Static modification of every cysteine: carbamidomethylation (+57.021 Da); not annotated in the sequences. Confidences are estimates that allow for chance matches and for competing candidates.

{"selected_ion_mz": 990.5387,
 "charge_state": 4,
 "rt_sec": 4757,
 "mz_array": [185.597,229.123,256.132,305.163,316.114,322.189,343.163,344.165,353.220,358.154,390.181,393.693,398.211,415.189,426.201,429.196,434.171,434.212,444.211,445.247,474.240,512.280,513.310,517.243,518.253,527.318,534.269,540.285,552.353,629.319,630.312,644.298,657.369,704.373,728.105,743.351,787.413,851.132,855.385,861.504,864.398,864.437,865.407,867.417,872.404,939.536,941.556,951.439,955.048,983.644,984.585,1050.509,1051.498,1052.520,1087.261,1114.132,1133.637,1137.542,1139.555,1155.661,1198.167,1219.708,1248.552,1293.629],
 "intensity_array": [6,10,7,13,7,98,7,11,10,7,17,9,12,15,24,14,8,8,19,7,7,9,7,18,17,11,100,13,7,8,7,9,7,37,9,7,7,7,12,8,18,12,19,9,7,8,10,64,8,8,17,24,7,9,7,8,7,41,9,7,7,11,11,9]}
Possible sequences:
1) DINTIEDAVKLLQECKKIIVLTGAGVSVSCGIPDFR	90%
Explained intensity: 50% | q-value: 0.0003 | Protein: NAD-dependent protein deacetylase sirtuin-1 (SIRT1, Q96EB6) | Position in protein: 239-274 | Species: Homo sapiens
Labelled peaks:
y_2 322.189
y_4 534.269
y_6 704.373
y_8 951.439
y_9 1050.509
y_10 1137.542
y_12 1293.629
b_3 343.163
b_4 444.211
b_8 872.404
y_2-NH3 305.163
y_4-NH3 517.243
b_4-H2O 426.201
EDA internal 316.114
SVSC internal 434.171

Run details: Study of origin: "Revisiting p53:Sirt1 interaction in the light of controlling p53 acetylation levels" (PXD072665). Source species: Homo sapiens. Recorded for this sample: material: recombinant Sirt1; treatment: DSBU cross-linking; extract: AspN and trypsin digest. Proteins were subjected to digestion with trypsin.